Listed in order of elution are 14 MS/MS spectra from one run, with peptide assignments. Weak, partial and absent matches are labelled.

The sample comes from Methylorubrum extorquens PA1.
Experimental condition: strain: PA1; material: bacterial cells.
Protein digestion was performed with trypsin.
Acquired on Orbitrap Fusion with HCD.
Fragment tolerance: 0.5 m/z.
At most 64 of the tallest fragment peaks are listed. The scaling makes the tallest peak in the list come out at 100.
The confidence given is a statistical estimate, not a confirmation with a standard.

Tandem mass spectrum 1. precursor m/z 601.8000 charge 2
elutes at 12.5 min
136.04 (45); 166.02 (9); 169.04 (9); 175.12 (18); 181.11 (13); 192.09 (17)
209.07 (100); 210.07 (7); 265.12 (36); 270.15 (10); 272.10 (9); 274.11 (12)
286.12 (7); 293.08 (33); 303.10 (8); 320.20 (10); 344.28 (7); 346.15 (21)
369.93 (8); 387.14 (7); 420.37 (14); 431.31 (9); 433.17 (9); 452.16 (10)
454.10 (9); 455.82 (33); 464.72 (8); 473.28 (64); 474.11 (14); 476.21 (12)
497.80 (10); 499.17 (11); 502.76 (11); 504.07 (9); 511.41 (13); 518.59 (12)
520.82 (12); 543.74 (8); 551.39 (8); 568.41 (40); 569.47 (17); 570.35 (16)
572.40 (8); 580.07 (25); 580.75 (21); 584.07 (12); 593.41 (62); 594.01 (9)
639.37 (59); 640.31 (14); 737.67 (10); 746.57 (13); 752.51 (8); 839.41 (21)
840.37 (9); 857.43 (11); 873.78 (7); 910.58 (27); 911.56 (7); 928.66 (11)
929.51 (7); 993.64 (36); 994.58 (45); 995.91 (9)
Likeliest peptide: YEASIAHQQR
Certainty: confident
Formula: C51H79N17O17 | Explained intensity: 35% | Protein's organism: Methylorubrum extorquens | Residues the ladder does not order: Y1-E2
Fragment annotation: y1 (175.12), y2 (303.10), y3 (431.31), y4 (568.41), y5 (639.37), y5²⁺ (320.20), y6 (752.51), y7 (839.41), y7²⁺ (420.37), y8 (910.58), y8²⁺ (455.82), b2 (293.08), y2-NH3 (286.12), y4-NH3 (551.39), b3-H2O (346.15), b4-H2O (433.17), a2 (265.12), y4 isotope (569.47), y5 isotope (640.31), y7 isotope (840.37), y8 isotope (911.56)

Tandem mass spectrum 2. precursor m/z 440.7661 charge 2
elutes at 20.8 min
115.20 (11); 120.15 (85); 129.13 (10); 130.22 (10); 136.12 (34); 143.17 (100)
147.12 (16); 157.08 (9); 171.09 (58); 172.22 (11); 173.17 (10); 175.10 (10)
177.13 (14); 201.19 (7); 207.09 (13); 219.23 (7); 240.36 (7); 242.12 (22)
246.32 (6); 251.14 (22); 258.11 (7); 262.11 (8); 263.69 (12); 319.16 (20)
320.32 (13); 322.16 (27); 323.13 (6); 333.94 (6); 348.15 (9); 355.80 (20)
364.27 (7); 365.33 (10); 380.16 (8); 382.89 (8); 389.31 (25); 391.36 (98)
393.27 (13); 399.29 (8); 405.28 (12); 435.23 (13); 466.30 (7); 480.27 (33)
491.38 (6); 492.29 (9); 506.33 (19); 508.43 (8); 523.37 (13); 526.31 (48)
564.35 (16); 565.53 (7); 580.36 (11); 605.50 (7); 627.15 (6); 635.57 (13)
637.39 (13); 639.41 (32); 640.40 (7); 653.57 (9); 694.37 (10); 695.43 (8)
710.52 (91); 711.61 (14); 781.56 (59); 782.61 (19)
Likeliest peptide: VAALHLEK
Certainty: confident
Formula: C40H69N11O11 | Explained intensity: 52% | Protein's organism: Methylorubrum extorquens | Residues the ladder does not order: none
Fragment annotation: y1 (147.12), y3 (389.31), y4 (526.31), y4²⁺ (263.69), y5 (639.41), y6 (710.52), y6²⁺ (355.80), y7 (781.56), y7²⁺ (391.36), b2 (171.09), b3 (242.12), b5 (492.29), b6 (605.50), y1-H2O (129.13), y2-H2O (258.11), a2 (143.17), y5 isotope (640.40), y6 isotope (711.61), y7 isotope (782.61)

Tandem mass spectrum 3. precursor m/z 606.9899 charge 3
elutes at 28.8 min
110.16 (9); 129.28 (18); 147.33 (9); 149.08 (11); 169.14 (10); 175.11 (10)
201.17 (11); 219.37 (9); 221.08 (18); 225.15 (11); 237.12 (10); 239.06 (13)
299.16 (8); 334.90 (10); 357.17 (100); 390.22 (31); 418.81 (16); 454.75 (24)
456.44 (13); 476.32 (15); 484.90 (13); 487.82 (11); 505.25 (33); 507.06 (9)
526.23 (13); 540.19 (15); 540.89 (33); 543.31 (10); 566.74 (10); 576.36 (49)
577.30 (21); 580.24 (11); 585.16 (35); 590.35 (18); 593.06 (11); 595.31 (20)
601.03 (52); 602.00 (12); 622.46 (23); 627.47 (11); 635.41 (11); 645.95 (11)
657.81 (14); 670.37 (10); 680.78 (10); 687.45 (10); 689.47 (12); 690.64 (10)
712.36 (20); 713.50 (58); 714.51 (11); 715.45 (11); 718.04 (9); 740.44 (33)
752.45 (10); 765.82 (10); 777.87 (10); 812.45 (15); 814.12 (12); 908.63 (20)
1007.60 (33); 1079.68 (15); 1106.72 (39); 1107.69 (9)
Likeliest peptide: AAVRDQVPAVVHADGTGR
Certainty: confident
Formula: C76H127N27O25 | Explained intensity: 52% | Protein's organism: Methylorubrum extorquens | Residues the ladder does not order: A1-V7, P8-A9, G15-G17
Fragment annotation: y1 (175.11), y4 (390.22), y5 (505.25), y6 (576.36), y7 (713.50), y7²⁺ (357.17), y8 (812.45), y9²⁺ (456.44), y11 (1079.68), b7 (740.44), b9 (908.63), b9²⁺ (454.75), b10 (1007.60), b11 (1106.72), b12²⁺ (622.46), b17-H2O²⁺ (814.12), parent-H2O³⁺ (601.03), imm(H) (110.16), y6 isotope (577.30), y7 isotope (714.51), b11 isotope (1107.69)

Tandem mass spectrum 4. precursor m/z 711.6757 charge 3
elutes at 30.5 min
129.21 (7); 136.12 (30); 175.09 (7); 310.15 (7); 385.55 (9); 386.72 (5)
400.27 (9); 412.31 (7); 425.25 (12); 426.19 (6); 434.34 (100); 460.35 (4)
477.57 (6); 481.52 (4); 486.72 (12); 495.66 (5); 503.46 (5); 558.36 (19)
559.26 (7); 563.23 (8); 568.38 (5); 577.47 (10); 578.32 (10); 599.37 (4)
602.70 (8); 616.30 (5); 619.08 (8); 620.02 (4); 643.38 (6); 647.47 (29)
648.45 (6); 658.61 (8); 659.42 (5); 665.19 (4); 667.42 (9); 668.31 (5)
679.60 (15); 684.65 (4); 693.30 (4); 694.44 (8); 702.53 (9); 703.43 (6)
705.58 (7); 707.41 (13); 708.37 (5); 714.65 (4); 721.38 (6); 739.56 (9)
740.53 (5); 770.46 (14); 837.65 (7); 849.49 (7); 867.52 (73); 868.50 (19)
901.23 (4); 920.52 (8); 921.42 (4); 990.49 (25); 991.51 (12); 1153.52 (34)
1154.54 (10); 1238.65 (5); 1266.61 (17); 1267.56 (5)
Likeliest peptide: DTEERGGSSAYIPPDPAKDK
Certainty: fairly confident
Formula: C90H141N25O35 | Explained intensity: 56% | Protein's organism: Methylorubrum extorquens | Residues the ladder does not order: D1-S9, P14-D15, P16-K20
Fragment annotation: y5 (558.36), y7 (770.46), y8 (867.52), y8²⁺ (434.34), b9²⁺ (460.35), b10 (990.49), b11 (1153.52), b11²⁺ (577.47), b12 (1266.61), y1-H2O (129.21), y8-H2O (849.49), b10-H2O²⁺ (486.72), b11-H2O²⁺ (568.38), imm(Y) (136.12), y5 isotope (559.26), y8 isotope (868.50), b10 isotope (991.51), b11 isotope (1154.54), b12 isotope (1267.56)

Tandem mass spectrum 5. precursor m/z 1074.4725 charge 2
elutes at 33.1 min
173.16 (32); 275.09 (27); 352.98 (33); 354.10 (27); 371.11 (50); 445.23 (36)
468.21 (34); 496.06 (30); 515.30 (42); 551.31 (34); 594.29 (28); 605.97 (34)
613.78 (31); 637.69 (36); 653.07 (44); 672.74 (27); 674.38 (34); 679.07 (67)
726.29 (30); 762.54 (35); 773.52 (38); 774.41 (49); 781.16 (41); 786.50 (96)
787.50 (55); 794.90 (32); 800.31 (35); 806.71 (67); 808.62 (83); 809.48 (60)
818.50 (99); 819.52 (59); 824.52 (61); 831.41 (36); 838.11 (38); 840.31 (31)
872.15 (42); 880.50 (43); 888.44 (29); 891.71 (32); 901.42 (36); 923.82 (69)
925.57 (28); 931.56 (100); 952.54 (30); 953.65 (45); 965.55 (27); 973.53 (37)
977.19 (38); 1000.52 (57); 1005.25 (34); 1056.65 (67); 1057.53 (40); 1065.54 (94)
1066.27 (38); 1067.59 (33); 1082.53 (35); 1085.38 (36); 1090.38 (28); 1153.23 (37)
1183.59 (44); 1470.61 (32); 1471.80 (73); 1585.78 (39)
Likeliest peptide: GKTFEDEGTTEEASQAEYR
Certainty: fairly confident
Formula: C89H134N24O38 | Explained intensity: 17% | Protein's organism: Methylorubrum extorquens | Residues the ladder does not order: G1-T3, F4-E5, E7-T9, A13-R19
Fragment annotation: y7 (824.52), y8 (953.65), y9 (1082.53), y10 (1183.59), y13 (1470.61), y14 (1585.78), y16²⁺ (931.56), b9 (965.55), parent-H2O²⁺ (1065.54)

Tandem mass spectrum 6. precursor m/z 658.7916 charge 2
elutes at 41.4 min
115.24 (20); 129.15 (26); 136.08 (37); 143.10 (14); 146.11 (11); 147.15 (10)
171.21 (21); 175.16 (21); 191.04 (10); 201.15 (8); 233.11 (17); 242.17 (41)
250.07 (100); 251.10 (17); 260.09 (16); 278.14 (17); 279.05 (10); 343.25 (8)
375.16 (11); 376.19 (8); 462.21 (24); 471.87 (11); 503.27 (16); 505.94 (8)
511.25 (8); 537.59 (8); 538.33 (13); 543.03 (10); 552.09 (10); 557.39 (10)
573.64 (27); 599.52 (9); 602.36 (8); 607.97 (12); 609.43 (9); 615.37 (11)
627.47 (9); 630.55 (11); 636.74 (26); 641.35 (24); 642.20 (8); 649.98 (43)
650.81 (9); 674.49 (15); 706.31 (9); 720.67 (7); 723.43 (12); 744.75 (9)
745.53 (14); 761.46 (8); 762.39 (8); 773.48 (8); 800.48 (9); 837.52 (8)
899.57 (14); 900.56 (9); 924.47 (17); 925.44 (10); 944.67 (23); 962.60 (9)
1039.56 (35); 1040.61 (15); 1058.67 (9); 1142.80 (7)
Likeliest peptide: NYDSNNFSDLK
Certainty: confident
Formula: C56H81N15O22 | Explained intensity: 42% | Residues the ladder does not order: N1-Y2, S4-N5, F7-K11
Fragment annotation: y5 (609.43), y6 (723.43), y8 (924.47), y9 (1039.56), b2 (278.14), y1-H2O (129.15), y2-H2O (242.17), y9-H2O²⁺ (511.25), a2 (250.07), y2 or b2-H2O (260.09), y3 or b3-H2O (375.16), y4 or b4-H2O (462.21), parent-H2O²⁺ (649.98), imm(Y) (136.08), y8 isotope (925.44), y9 isotope (1040.61)

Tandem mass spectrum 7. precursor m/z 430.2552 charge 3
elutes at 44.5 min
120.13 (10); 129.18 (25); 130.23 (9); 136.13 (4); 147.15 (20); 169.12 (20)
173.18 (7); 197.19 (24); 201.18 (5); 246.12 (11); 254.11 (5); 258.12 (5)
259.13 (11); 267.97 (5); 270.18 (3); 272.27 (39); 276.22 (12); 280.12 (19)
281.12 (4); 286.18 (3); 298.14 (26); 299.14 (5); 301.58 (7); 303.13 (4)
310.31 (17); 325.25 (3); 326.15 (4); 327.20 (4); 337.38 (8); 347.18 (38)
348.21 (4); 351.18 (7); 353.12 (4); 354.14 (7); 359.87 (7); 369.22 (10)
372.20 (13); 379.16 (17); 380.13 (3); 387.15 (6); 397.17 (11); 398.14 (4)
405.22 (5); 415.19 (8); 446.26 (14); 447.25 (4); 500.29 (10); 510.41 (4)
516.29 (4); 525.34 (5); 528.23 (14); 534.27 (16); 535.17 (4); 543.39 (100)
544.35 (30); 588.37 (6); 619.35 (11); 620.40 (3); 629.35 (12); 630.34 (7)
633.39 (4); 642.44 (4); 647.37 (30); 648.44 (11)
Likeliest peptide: FKEEIVPVTVK
Certainty: confident
Formula: C61H101N13O17 | Explained intensity: 49% | Residues the ladder does not order: F1-K2
Fragment annotation: y1 (147.15), y2 (246.12), y3 (347.18), y4 (446.26), y5 (543.39), y5²⁺ (272.27), y6 (642.44), b2 (276.22), b3 (405.22), b4 (534.27), b5 (647.37), b2-NH3 (259.13), b4-H2O (516.29), b5-H2O (629.35), imm(F) (120.13), y4 isotope (447.25), b4 isotope (535.17), y5 isotope (544.35), b5 isotope (648.44)

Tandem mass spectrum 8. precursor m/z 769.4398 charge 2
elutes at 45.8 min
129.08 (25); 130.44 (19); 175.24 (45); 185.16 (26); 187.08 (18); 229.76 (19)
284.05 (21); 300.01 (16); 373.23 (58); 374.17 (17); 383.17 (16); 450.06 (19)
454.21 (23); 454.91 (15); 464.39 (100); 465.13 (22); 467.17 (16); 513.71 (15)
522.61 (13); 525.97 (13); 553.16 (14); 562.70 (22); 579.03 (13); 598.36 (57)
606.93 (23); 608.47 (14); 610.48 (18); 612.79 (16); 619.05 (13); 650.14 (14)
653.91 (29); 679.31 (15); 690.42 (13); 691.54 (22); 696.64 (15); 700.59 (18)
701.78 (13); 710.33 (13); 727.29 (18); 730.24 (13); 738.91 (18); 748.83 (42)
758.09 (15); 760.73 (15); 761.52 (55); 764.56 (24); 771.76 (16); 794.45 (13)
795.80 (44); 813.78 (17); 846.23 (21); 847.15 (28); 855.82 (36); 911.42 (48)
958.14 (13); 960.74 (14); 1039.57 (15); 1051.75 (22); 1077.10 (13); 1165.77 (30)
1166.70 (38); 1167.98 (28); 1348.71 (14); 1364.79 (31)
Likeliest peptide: LAVVVEPGREDVVR
Certainty: confident
Formula: C67H116N20O21 | Explained intensity: 25% | Residues the ladder does not order: L1-A2, V5-E10
Fragment annotation: y1 (175.24), y3 (373.23), b2 (185.16), b3 (284.05), b4 (383.17), b10²⁺ (525.97), b11 (1165.77), y9-NH3 (1039.57), b7-H2O (690.42), y8²⁺ or b5-H2O (464.39), parent-H2O²⁺ (760.73), y3 isotope (374.17)

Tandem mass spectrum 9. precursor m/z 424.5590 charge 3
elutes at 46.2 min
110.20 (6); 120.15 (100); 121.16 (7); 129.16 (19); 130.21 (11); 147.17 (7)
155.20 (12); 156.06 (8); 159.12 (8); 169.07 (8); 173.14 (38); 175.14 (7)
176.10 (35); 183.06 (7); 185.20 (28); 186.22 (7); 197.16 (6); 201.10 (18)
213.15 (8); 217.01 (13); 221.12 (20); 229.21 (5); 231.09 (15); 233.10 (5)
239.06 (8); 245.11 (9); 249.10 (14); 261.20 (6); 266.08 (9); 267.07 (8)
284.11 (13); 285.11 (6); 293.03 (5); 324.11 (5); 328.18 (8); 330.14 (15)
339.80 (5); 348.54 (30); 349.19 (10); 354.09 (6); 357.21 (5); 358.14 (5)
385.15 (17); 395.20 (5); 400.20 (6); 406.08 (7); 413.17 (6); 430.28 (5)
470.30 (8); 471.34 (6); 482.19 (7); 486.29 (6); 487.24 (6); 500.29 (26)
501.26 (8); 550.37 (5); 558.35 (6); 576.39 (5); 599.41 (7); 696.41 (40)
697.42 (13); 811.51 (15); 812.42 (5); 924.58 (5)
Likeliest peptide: FTVIDPVDTHK
Certainty: confident
Formula: C58H90N14O18 | Explained intensity: 46% | Residues the ladder does not order: F1-T2
Fragment annotation: y1 (147.17), y2 (284.11), y3 (385.15), y4 (500.29), y5 (599.41), y6 (696.41), y7 (811.51), y8 (924.58), b2 (249.10), b5 (576.39), y1-H2O (129.16), b3-H2O (330.14), b5-H2O (558.35), a2 (221.12), b2-H2O or b4²⁺ (231.09), imm(H) (110.20), imm(F) (120.15), y4 isotope (501.26), y6 isotope (697.42), y7 isotope (812.42)

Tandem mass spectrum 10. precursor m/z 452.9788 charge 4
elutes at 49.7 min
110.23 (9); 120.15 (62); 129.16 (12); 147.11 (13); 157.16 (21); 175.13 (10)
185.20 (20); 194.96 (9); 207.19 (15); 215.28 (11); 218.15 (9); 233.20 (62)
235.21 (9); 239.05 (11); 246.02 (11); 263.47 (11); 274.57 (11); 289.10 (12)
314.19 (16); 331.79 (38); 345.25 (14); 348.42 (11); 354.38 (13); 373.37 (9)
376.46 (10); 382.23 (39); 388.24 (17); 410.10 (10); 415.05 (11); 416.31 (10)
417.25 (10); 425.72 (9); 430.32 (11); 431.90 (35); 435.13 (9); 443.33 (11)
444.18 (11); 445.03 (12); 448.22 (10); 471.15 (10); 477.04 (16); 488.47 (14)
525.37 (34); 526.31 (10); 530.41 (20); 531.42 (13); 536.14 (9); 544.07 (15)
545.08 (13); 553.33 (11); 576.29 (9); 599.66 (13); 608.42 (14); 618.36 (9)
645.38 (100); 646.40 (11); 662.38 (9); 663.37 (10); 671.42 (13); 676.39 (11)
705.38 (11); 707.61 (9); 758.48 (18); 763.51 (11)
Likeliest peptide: SPEYVEELVTHHVGGR
Certainty: confident
Formula: C79H121N23O26 | Explained intensity: 39% | Residues the ladder does not order: S1-P2, Y4-V5, V13-G15
Fragment annotation: y1 (175.13), y4 (388.24), y5 (525.37), y6 (662.38), y6²⁺ (331.79), y7 (763.51), y7²⁺ (382.23), y8²⁺ (431.90), y9²⁺ (488.47), b2 (185.20), b3 (314.19), b5 (576.29), b6 (705.38), y6-NH3 (645.38), a2 or y1-H2O (157.16), imm(H) (110.23), y5 isotope (526.31), y6-NH3 isotope (646.40)

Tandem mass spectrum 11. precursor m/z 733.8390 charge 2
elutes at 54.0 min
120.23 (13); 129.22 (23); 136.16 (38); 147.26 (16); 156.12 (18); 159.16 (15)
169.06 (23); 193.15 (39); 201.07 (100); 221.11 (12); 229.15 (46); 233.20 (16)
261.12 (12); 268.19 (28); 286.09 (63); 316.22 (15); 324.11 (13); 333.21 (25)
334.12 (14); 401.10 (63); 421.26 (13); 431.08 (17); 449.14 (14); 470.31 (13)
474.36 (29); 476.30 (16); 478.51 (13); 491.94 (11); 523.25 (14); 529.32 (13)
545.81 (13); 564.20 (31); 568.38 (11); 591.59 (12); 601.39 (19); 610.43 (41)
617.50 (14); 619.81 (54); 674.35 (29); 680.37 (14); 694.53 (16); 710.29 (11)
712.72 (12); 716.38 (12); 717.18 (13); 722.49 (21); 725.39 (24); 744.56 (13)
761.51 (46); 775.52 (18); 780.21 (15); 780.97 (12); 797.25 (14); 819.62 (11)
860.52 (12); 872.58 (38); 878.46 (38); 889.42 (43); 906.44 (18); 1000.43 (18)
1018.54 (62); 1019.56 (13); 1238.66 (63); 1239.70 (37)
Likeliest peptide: DIGYEQSGFHWK
Certainty: confident
Formula: C68H91N17O20 | Explained intensity: 49% | Protein's organism: Methylorubrum extorquens | Residues the ladder does not order: D1-I2, G8-F9
Fragment annotation: y1 (147.26), y2 (333.21), y3 (470.31), y5 (674.35), y6 (761.51), y7 (889.42), y8 (1018.54), y10 (1238.66), y10²⁺ (619.81), b2 (229.15), b3 (286.09), b4 (449.14), y2-NH3 (316.22), y8-H2O (1000.43), b3-H2O (268.19), a2 (201.07), a4 (421.26), imm(F) (120.23), imm(Y) (136.16), imm(W) (159.16), y8 isotope (1019.56), y10 isotope (1239.70)

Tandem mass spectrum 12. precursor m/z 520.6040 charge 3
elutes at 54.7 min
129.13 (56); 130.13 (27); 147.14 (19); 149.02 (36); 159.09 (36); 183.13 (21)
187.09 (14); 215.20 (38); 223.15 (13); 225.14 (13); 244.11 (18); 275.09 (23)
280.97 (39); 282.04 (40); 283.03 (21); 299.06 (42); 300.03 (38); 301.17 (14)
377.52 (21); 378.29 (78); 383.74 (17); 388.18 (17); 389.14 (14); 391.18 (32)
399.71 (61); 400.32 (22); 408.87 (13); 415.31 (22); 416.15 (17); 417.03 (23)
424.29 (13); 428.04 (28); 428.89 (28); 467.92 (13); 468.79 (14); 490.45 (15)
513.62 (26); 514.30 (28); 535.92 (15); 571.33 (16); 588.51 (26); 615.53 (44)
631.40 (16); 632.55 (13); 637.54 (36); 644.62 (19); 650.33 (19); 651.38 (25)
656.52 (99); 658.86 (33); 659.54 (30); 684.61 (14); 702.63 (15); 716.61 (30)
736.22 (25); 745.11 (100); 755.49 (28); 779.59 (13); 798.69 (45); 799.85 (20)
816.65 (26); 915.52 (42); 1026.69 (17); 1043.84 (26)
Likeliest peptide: AGDSWQVNQWLKK
Certainty: confident
Formula: C71H106N20O20 | Explained intensity: 26% | Protein's organism: Methylorubrum extorquens | Residues the ladder does not order: W5-Q6, Q9-W10
Fragment annotation: y1 (147.14), y2 (275.09), y3 (388.18), y5 (702.63), y6 (816.65), y6²⁺ (408.87), y7 (915.52), y9²⁺ (615.53), y10²⁺ (658.86), y11²⁺ (716.61), y12²⁺ (745.11), b3 (244.11), b2 or y1-H2O (129.13), imm(W) (159.09)

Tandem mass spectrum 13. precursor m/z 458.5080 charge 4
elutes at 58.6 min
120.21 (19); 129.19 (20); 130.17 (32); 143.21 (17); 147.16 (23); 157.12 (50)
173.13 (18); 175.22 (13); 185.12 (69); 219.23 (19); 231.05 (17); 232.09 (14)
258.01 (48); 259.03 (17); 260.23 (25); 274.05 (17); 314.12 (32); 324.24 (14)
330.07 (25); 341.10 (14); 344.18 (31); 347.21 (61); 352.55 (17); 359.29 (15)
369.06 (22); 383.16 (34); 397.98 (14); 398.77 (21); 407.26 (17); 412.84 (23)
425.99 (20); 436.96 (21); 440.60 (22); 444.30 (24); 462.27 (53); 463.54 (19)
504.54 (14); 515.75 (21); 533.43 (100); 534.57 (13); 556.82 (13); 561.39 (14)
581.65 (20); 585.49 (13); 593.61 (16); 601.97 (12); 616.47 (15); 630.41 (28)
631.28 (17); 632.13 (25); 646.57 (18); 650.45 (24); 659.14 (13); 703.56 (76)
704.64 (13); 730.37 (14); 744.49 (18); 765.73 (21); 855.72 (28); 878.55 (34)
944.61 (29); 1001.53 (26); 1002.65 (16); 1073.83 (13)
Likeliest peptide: LAEKPKGWFAGLADSIK
Certainty: confident
Formula: C86H135N21O23 | Explained intensity: 36% | Protein's organism: Methylorubrum extorquens | Residues the ladder does not order: L1-A2, K4-A10
Fragment annotation: y1 (147.16), y2 (260.23), y3 (347.21), y4 (462.27), y5 (533.43), y7 (703.56), b2 (185.12), b3 (314.12), b11²⁺ (593.61), y4-H2O (444.30), a2 (157.12), imm(F) (120.21), y5 isotope (534.57), y7 isotope (704.64)

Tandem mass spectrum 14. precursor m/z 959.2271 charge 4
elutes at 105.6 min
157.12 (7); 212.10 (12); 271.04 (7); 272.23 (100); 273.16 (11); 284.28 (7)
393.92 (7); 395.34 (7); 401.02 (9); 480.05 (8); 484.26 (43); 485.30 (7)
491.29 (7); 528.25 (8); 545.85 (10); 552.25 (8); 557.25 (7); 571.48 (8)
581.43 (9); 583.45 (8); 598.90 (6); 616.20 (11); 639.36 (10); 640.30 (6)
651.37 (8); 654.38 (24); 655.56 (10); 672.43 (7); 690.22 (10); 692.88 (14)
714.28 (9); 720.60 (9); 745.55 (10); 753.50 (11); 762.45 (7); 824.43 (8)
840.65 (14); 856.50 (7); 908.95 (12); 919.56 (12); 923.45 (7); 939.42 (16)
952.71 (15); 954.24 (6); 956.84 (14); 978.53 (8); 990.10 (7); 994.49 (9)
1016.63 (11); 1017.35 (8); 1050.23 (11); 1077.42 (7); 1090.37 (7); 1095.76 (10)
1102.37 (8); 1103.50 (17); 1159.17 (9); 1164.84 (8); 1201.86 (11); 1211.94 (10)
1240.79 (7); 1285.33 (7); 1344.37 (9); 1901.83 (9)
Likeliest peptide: STLFNALTQTAAAQAANYPFC(+57.02)TIEPNVGEVAVPDPR
Certainty: tentative
Fragment annotation: y2 (272.23), y4 (484.26), y5 (583.45), y6 (654.38), y7 (753.50), y9 (939.42), b15²⁺ (745.55), b18²⁺ (919.56), y1-H2O (157.12), y18-H2O²⁺ (990.10), b3-H2O (284.28), y4 isotope (485.30), y6 isotope (655.56)